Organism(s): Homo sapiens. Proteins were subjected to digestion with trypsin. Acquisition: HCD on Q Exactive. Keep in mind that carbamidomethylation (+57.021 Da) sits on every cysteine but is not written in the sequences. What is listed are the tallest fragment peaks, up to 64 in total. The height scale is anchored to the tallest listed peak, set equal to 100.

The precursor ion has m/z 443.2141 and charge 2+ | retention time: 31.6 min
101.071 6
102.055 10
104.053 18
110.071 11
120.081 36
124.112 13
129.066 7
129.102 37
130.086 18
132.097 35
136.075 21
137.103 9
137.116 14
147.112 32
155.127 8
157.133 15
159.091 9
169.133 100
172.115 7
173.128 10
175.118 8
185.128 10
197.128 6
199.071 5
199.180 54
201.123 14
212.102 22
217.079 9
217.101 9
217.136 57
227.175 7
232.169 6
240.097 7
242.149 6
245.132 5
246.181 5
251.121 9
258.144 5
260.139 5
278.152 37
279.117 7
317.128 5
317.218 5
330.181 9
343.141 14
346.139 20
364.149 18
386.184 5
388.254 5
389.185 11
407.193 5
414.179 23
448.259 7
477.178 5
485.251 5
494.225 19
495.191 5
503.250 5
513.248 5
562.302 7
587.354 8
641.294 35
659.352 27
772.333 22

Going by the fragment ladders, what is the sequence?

Precursor record: m/z 443.2141 | charge 2+ | neutral mass 884.414 Da.

y ions: C-terminus first, starting mass water plus a proton (19.018):
y1 147.112: +128.094 = K
y2 278.152: +131.040 = M
y3 407.193: +129.041 = E
y4 494.225: +87.032 = S
y5 641.294: +147.069 = F
y6 772.333: +131.039 = M
What remains between the final y ion and the whole peptide (MH+)? 113.09 = L/I

The peptide that matches is IMFSEMK, with a calculated mass of 884.414 Da. The masses do not tell L from I, so that choice is not read from the ladders.

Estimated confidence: near certain, 99%
Peaks accounted for: 147.112 y1, 278.152 y2, 407.193 y3, 494.225 y4, 641.294 y5, 772.333 y6, 245.132 b2, 129.102 y1-H2O, 130.086 y1-NH3, 389.185 y3-H2O, 217.136 a2, 346.139 int. FSE-H2O, 364.149 int. FSE, 495.191 int. MFSE, 102.055 imm(E), 104.053 imm(M), 120.081 imm(F)